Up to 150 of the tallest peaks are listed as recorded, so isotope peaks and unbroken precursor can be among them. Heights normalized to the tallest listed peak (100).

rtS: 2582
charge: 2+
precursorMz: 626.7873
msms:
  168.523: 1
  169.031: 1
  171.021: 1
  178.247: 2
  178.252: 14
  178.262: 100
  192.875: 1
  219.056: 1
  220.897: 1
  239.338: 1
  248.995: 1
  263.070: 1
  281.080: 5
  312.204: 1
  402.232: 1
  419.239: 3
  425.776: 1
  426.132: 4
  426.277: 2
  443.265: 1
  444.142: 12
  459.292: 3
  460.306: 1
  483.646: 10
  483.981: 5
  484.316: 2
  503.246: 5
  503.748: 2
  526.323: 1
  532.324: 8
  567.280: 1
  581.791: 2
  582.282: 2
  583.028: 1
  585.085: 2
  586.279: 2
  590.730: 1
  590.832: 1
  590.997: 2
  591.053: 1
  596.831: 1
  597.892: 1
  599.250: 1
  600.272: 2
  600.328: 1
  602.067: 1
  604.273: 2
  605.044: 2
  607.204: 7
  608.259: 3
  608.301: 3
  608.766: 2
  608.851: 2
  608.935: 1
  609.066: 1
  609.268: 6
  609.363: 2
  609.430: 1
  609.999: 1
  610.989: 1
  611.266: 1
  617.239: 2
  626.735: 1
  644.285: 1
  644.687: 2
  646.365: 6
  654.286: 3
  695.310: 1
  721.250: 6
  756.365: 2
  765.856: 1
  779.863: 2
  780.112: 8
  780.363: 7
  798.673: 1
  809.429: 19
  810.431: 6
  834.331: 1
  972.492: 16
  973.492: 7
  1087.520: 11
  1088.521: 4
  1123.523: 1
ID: RVYINYYDM(ox) - confident, 99%
Mods: oxidation on M9
Molecular formula: C57H81N13O17S
Explained intensity: 32%
Backbone bonds with an ion: 6 of 8
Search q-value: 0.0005
Protein: Macrophage migration inhibitory factor (MIF, P14174)
Taxon: Homo sapiens
Precursor neutral mass: 1251.560 Da
Order not fixed by the main ion series: R1-Y3
Fragment matches: 263.07 is y2-H2O; 281.08 is y2; 419.24 is b3; 426.13 is y3-H2O; 444.14 is y3; 532.32 is b4; 607.20 is y4; 646.37 is b5; 721.25 is y5; 809.43 is b6; 810.43 is b6 13C; 834.33 is y6; 972.49 is b7; 973.49 is b7 13C; 1087.52 is b8; 1088.52 is b8 13C

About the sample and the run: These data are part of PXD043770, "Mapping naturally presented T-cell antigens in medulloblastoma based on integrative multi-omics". The origin of the sample is Homo sapiens. Experimental condition: material: brain tumor tissue; clinical group: medulloblastoma; extract: HLA class I immunoprecipitation (W6/32). Protease digestion: not performed. Precursors were fragmented using CID; instrument: Orbitrap Fusion Lumos.